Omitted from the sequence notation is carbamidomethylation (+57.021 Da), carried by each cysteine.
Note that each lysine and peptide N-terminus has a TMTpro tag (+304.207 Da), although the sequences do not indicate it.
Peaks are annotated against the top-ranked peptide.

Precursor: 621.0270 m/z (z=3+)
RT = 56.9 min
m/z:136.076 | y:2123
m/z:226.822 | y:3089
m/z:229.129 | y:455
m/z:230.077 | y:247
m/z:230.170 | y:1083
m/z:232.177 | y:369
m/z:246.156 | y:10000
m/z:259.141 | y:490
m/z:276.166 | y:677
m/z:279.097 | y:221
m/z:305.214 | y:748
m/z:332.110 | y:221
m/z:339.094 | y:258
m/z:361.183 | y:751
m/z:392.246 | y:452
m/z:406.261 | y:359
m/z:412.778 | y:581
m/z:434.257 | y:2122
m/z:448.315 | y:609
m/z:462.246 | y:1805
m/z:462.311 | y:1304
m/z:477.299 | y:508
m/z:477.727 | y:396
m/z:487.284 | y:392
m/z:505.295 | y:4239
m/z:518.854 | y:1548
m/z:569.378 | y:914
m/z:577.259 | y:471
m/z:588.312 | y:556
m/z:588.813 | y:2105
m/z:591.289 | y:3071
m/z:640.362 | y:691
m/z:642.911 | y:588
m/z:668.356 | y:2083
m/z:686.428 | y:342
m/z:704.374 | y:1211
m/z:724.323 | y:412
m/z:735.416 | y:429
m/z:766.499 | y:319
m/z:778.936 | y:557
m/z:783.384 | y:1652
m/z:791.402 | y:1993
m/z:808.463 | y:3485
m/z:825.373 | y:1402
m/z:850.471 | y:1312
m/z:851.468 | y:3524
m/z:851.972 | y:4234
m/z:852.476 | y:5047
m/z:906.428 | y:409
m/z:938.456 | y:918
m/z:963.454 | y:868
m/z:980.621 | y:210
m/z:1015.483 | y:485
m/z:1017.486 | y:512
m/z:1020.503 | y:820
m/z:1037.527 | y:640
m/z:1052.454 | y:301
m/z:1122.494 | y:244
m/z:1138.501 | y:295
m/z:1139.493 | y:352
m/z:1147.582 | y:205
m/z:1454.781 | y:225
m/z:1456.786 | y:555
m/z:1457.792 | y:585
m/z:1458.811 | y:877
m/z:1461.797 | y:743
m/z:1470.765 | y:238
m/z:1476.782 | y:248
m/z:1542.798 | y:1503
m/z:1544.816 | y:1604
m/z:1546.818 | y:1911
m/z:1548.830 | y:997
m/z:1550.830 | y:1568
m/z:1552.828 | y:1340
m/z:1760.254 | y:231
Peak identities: 246.16 (y2), 808.46 (b9^2), 518.85 (b4^2), 825.37 (y7), 462.31 (b3^2), 938.46 (y8), 569.38 (b5^2), 1020.50 (y9-17), 361.18 (y3), 305.21 (tag ion), 1037.53 (y9), 642.91 (b6^2), 412.78 (b2^2), 577.26 (y5), 229.13 (y2-17), 392.25 (b1), 735.42 (y10^2), 724.32 (y6), 686.43 (b7^2), 332.11 (SED internal)
Proposed peptide: SKVITFSEDAR
Confidence: tentative
Lower-ranked matches: SKVLTFSEDAR - tentative
The sequence fits with Ile and with Leu.
Precursor neutral mass: 1860.059 Da
Apparently also in the isolation window: EAYDNGDSIEWTR, 3+, precursor 620.63. Ions: 276.17 (y2), 462.25 (y3), 505.30 (b2), 591.29 (y4), 668.36 (b3), 704.37 (y5), 783.38 (b4), 791.40 (y6), 906.43 (y7), 963.45 (y8)

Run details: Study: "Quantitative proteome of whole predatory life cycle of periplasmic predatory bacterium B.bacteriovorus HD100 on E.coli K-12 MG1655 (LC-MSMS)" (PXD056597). Derived from Bdellovibrio bacteriovorus HD100. Sample details: strain: HD100 and K-12 MG1655; material: cell pellet; genotype: wild type; medium: Ca/HEPES buffer. The digestion used trypsin. Instrument | Orbitrap Fusion Lumos.